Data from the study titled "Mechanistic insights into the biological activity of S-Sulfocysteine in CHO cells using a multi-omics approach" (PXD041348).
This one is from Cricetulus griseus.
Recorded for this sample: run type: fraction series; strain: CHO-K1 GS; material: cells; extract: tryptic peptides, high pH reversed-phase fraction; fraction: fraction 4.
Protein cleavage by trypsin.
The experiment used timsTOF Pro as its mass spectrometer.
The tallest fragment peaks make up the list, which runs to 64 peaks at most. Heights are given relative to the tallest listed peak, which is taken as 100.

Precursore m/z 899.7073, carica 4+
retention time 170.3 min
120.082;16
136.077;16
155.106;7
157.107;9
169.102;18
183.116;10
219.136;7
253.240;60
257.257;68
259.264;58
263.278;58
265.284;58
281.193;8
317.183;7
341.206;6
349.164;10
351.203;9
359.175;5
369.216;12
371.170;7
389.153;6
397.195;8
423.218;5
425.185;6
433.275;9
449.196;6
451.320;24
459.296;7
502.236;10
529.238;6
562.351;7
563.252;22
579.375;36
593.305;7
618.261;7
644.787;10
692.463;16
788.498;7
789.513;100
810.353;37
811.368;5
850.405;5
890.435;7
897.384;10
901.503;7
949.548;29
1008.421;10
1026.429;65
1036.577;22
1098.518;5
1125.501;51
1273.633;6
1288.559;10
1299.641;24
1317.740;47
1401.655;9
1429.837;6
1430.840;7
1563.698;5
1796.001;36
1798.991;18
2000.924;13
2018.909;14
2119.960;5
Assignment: (tmtpro)-QC(cam)GC(cam)SEVYLDC(cam)LQTFLPALSC(cam)PLQK(tmtpro) (0.99)
Modified residues: a TMTpro tag on the N-terminus, carbamidomethylation on C2, carbamidomethylation on C4, carbamidomethylation on C11, carbamidomethylation on C21 and a TMTpro tag on K25 | Formula: C144[13C]14H253N35[15N]4O47S4 | Mass error: +4.5 ppm | Bonds covered: 17 of 24 | Organism: Cricetulus griseus | Neutral mass: 3594.800 Da | Order taken from the database: G3-C4, D10-T14, P17-L19
What each peak is: immonium F = 120.082, immonium Y = 136.077, internal PALS = 369.216, b1 = 433.275, y1 = 451.320, internal LDC(cam)L = 502.236, y2-NH3 = 562.351, y2 = 579.375, b2 = 593.305, y3 = 692.463, y4 = 789.513, b4 = 810.353, b5 = 897.384, y5 = 949.548, b6-H2O = 1008.421, b6 = 1026.429, y6 = 1036.577, b7 = 1125.501, b8 = 1288.559, y9 = 1317.740, b9 = 1401.655, y10 = 1430.840, b14 = 2018.909